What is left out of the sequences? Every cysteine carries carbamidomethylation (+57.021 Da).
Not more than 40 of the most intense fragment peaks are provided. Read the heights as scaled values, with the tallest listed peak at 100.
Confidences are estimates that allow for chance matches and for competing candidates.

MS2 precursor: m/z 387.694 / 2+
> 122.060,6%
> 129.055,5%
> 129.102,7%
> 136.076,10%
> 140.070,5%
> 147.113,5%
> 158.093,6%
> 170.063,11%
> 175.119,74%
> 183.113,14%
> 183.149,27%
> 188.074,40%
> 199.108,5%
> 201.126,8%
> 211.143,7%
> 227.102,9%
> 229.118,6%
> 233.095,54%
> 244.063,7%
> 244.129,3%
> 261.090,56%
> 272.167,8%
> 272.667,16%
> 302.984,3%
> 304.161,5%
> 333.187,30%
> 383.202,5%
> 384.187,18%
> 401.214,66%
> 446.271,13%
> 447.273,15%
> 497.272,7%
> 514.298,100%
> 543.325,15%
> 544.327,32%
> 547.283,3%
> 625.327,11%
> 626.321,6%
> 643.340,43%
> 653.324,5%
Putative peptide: MELPQ(+0.98)R
Est. probability: 99%
Modified residues: deamidation on Q5; Bond coverage: 5 of 5; Protein match: Multifunctional procollagen lysine hydroxylase and glycosyltransferase LH3 (PLOD3, O60568); Protein positions: 474-479; Observed mass: 773.373 Da
Ion assignments:
> 122.060,6% = ?
> 129.055,5% = ?
> 129.102,7% = ?
> 136.076,10% = ?
> 140.070,5% = ?
> 147.113,5% = ?
> 158.093,6% = y1-NH3
> 170.063,11% = ?
> 175.119,74% = y1
> 183.113,14% = ?
> 183.149,27% = LP-CO internal
> 188.074,40% = ?
> 199.108,5% = PQ(+0.98)-CO internal
> 201.126,8% = ?
> 211.143,7% = LP internal
> 227.102,9% = PQ(+0.98) internal
> 229.118,6% = ?
> 233.095,54% = a2
> 244.063,7% = ?
> 244.129,3% = ?
> 261.090,56% = b2
> 272.167,8% = ?
> 272.667,16% = ?
> 302.984,3% = ?
> 304.161,5% = y2
> 333.187,30% = ?
> 383.202,5% = y3-H2O
> 384.187,18% = y3-NH3
> 401.214,66% = y3
> 446.271,13% = ?
> 447.273,15% = ?
> 497.272,7% = y4-NH3
> 514.298,100% = y4
> 543.325,15% = ?
> 544.327,32% = ?
> 547.283,3% = ?
> 625.327,11% = y5-H2O
> 626.321,6% = ?
> 643.340,43% = y5
> 653.324,5% = ?

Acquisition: Sample origin: Homo sapiens. For digestion, trypsin was used. Precursor fragmentation: HCD.